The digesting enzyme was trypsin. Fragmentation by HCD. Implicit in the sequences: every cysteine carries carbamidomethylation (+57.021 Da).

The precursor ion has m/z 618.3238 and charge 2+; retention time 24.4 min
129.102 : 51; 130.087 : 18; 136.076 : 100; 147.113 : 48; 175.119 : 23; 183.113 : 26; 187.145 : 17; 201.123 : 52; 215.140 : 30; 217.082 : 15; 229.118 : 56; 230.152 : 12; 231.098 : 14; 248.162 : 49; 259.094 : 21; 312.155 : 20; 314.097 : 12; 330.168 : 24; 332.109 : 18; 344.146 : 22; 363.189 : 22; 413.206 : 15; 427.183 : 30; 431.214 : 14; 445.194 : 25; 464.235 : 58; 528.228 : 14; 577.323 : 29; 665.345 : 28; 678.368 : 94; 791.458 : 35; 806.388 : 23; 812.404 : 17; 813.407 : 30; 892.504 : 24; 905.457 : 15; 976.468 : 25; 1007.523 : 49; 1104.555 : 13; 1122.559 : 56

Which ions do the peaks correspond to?
y(6) = 678.368; y(4) = 464.235; y(10) = 1122.559; b(2) = 229.118; a(2) = 201.123; y(1)-H2O = 129.102; y(9) = 1007.523; y(2) = 248.162; y(1) = 147.113; y(7) = 791.458; b(4)-H2O = 427.183; int(TI) = 215.140; y(5) = 577.323; b(4) = 445.194; y(8) = 892.504; int(DTI) = 330.168; b(3) = 344.146; y(3) = 363.189; int(DTI-H2O) = 312.155; y(1)-NH3 = 130.087; int(DDT) = 332.109; int(TI-CO) = 187.145; int(DT) = 217.082; int(DTIT) = 431.214; y(10)-H2O = 1104.555; int(DDT-H2O) = 314.097; y(2)-H2O = 230.152

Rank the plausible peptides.
IDDTITITDTK, probability 99%

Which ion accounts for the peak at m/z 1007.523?
The ion at m/z 1007.523 is y(9), corresponding to the last 9 residues (DTITITDTK), charge 1+.